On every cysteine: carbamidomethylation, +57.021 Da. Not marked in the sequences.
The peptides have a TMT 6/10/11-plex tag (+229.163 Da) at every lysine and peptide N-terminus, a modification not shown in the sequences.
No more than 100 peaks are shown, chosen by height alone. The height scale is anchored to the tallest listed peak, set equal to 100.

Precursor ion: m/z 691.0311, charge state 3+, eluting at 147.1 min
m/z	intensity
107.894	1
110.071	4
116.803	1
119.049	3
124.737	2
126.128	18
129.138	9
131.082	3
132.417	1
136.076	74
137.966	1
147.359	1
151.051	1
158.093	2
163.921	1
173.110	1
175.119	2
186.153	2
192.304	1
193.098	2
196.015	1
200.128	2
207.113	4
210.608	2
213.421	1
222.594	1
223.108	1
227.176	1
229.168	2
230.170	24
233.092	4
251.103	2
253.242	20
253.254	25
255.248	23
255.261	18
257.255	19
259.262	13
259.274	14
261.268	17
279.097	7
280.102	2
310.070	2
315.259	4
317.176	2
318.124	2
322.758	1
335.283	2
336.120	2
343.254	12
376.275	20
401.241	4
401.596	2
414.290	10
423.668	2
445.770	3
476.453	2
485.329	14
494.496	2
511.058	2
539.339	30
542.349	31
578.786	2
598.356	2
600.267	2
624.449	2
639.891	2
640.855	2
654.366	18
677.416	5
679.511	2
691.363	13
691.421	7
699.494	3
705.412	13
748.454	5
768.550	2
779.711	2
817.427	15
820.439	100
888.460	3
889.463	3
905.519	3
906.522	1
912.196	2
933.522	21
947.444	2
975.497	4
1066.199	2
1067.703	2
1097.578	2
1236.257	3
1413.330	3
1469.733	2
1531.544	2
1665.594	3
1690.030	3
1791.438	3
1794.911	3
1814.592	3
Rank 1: LAAGYDLYSAYDYK
Reliability: near certain
Modifications: only the fixed ones
Bonds covered: 13 of 13
Measured neutral mass: 2070.071 Da
Explained peaks:
| m/z | ion |
|---|---|
| 126.128 | reporter ion |
| 129.138 | reporter ion |
| 136.076 | immonium Y |
| 223.108 | YS-CO internal |
| 230.170 | whole tag |
| 233.092 | YS-H2O internal |
| 251.103 | YS internal |
| 279.097 | YD internal |
| 280.102 | YD internal iso1 |
| 315.259 | a1 |
| 336.120 | GYD internal |
| 343.254 | b1 |
| 376.275 | y1 |
| 414.290 | b2 |
| 485.329 | b3 |
| 539.339 | y2 |
| 542.349 | b4 |
| 654.366 | y3 |
| 677.416 | a5 |
| 705.412 | b5 |
| 817.427 | y4 |
| 820.439 | b6 |
| 888.460 | y5 |
| 889.463 | y5 iso1 |
| 933.522 | b7 |
| 975.497 | y6 |

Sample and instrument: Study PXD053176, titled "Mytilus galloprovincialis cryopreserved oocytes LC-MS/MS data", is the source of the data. Sample: Mytilus galloprovincialis. Sample conditions: material: oocytes; multiplexed conditions: seawater control, DMSO 1.5 M, ethylene glycol 1.5 M, each cryoprotectant with flash freezing or monitored slow freezing; fraction: 5. Peptides were produced with trypsin as the protease. Mass spectrometer used: LTQ Orbitrap Elite.